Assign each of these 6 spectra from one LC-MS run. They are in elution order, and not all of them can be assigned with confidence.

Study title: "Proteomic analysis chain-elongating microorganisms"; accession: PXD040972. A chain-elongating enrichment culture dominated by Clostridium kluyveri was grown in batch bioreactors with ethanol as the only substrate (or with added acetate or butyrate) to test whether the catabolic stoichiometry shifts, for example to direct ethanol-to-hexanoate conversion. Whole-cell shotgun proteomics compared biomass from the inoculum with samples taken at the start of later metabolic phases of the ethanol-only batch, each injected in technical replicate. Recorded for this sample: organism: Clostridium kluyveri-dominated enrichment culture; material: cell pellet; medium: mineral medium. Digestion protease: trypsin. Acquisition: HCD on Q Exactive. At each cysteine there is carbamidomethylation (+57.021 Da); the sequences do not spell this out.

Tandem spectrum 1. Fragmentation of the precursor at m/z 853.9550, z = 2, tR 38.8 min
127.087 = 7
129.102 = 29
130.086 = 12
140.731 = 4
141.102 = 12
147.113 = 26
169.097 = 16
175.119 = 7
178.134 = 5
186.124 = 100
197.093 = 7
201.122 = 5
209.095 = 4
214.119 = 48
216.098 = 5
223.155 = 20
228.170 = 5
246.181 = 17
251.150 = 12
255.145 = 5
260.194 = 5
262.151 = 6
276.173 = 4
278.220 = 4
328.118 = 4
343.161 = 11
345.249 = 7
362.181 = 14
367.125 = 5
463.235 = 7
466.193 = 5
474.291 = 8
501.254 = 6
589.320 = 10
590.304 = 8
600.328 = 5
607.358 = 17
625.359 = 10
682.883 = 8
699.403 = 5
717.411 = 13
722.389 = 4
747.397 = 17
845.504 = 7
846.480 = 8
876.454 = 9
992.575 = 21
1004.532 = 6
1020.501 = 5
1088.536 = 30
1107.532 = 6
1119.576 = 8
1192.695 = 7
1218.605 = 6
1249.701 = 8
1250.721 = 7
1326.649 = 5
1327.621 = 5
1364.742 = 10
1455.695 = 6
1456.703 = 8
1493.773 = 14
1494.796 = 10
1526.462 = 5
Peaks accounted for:
mz,ion
147.113,y1
246.181,y2
345.249,y3
474.291,y4
589.320,y5
717.411,y6
845.504,y7
992.575,y8
1192.695,y10
1249.701,y11
625.359,y11++
1364.742,y12
682.883,y12++
1493.773,y13
747.397,y13++
214.119,b2
343.161,b3
129.102,y1-H2O
130.086,y1-NH3
228.170,y2-H2O
699.403,y6-H2O
197.093,b2-NH3
186.124,a2
201.122,int. TV
Top candidate: NVEN(+0.98)GTVFKKDEVVK
Conf.: 0.90
Competing matches: none
Modified residues: deamidation on N4
Mass error: +4.0 ppm
Residues whose order the peaks leave open: N1-V2, T6-V7

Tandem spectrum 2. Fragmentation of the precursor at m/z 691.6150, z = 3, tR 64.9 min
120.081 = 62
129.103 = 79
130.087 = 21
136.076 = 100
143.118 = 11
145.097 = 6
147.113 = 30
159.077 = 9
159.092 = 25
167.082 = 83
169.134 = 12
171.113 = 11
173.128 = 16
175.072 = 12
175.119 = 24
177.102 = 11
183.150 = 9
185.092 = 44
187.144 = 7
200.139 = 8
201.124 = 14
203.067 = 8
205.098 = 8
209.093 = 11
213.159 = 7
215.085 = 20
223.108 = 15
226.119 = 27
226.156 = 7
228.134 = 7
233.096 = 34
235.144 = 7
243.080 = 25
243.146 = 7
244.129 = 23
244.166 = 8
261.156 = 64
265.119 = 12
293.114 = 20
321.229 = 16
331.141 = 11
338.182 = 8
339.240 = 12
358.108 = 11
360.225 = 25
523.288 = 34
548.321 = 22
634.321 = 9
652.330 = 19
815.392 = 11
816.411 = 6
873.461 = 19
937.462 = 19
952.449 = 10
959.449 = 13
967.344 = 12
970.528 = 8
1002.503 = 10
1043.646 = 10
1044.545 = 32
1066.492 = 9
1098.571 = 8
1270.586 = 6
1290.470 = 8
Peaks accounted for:
mz,ion
147.113,y1
261.156,y2
360.225,y3
523.288,y4
652.330,y5
815.392,y6
959.449,y8
129.103,y1-H2O
130.087,y1-NH3
243.146,y2-H2O
244.129,y2-NH3
634.321,y5-H2O
243.080,b2-H2O
358.108,b3-H2O
967.344,b9-H2O
233.096,a2
136.076,imm Y
Top candidate: EMDSGTLNDEGSYEYVNK, carrying a sodium ion in place of a proton (+21.982 Da) at an undetermined site
Conf.: 0.40
Competing matches: none

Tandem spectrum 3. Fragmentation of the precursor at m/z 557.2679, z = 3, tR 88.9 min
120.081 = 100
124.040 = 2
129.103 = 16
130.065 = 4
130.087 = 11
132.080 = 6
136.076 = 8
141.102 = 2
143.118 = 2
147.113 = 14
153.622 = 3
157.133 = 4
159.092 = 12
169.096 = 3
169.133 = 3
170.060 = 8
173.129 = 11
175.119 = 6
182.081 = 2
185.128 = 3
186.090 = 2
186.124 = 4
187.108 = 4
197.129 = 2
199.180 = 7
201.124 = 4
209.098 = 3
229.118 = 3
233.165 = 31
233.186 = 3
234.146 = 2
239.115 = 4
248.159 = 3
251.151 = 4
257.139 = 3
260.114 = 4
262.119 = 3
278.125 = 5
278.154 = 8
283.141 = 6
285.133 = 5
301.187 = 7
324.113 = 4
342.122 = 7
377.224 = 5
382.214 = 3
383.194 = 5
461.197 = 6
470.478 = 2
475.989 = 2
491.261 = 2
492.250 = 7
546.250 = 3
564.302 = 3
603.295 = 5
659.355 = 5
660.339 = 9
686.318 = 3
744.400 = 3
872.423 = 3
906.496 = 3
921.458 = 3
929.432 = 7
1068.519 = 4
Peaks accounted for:
mz,ion
147.113,y1
278.154,y2
377.224,y3
492.250,y4
660.339,y6
921.458,y8
1068.519,y9
603.295,y10++
129.103,y1-H2O
130.087,y1-NH3
233.165,a2
141.102,int. PA-CO
169.096,int. PA
257.139,int. HF-CO
262.119,int. FN
283.141,int. NPA
285.133,int. HF
342.122,int. GM(+15.99)H
383.194,int. PAN(+0.98)V
546.250,int. HFFN
120.081,imm F
Top candidate: FIGM(+15.99)HFFNPAN(+0.98)VMK
Conf.: 0.80
Competing matches: FIGM(+15.99)HFFN(+0.98)PANVMK - 0.15

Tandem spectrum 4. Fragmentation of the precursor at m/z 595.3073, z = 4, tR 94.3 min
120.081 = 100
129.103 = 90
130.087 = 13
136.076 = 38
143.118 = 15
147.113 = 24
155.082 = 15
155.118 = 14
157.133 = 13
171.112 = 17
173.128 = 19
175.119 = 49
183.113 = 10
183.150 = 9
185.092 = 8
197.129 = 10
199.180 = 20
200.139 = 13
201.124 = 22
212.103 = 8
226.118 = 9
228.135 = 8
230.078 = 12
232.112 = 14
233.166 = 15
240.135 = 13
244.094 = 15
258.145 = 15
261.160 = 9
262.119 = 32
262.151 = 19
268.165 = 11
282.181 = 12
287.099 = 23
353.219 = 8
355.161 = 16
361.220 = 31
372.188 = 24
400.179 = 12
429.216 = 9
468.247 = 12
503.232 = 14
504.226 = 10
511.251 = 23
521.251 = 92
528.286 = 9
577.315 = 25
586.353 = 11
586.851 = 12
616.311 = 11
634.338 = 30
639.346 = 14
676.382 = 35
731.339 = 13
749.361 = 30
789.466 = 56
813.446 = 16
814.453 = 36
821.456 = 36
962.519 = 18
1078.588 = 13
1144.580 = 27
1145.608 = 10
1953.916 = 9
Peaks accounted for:
mz,ion
175.119,y1
262.151,y2
361.220,y3
521.251,y4
634.338,y5
749.361,y6
1144.580,y10
372.188,b3
503.232,b4
616.311,b5
731.339,b6
504.226,y4-NH3
226.118,b2-NH3
355.161,b3-NH3
268.165,int. PGL
511.251,int. PGLQD
120.081,imm F
Top candidate: KNEMLN(+0.98)NFLKPGLQDLCVSR isolated at M+1
Conf.: 0.85
Competing matches: none
Modified residues: deamidation on N6
Residues whose order the peaks leave open: K1-E3, N7-K10, P11-Q14

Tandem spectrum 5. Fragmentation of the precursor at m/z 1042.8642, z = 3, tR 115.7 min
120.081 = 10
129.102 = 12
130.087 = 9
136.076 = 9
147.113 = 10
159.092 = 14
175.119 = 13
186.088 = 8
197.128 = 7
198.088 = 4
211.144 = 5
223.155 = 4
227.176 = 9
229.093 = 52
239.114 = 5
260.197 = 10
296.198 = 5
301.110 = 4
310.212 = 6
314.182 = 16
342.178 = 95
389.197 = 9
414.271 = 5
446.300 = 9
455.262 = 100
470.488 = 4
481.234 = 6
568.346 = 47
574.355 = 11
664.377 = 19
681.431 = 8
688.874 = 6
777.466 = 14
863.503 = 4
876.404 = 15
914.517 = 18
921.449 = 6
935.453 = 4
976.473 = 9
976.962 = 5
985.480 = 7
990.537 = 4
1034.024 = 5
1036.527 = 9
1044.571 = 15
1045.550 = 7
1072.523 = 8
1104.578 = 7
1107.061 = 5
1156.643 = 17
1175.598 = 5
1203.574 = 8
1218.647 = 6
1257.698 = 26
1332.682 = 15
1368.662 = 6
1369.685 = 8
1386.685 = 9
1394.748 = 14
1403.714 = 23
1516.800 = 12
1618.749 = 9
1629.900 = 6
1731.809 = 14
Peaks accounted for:
mz,ion
175.119,y1
664.377,y6
777.466,y7
914.517,y8
1156.643,y10
1257.698,y11
1394.748,y12
389.197,b3
876.404,b7
1072.523,b9
1203.574,b10
1618.749,b14
1731.809,b15
985.480,b17++
688.874,y12-H2O++
976.473,b17-H2O++
976.962,b17-NH3++
1036.527,precursor-H2O+++
120.081,imm F
Top candidate: MTRPNFEPVMNTAELHTIEHLGATFLR isolated at M+1
Conf.: 0.90
Competing matches: none
Modified residues: none
Residues whose order the peaks leave open: M1-R3, P4-E7, P8-V9, N11-E14, I18-E19, G22-L26

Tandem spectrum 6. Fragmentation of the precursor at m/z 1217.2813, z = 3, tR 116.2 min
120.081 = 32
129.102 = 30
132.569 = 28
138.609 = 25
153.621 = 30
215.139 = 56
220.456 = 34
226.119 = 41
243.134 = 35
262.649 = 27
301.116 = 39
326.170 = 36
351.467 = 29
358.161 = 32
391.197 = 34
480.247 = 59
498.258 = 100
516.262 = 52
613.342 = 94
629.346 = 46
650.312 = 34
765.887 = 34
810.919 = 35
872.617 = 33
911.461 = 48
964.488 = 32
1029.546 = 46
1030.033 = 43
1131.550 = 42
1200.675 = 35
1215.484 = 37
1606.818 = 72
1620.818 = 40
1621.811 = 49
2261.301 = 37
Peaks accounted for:
mz,ion
613.342,y5
1620.818,y14
810.919,y14++
243.134,b2
516.262,b5
629.346,b6
326.170,b3-H2O
498.258,b5-H2O
1621.811,b30-H2O++
215.139,a2
120.081,imm F
Top candidate: ELTTAIISTVTEEGFPHAMPVHLMFAPDHSTIR isolated at M+1
Conf.: 0.60
Competing matches: none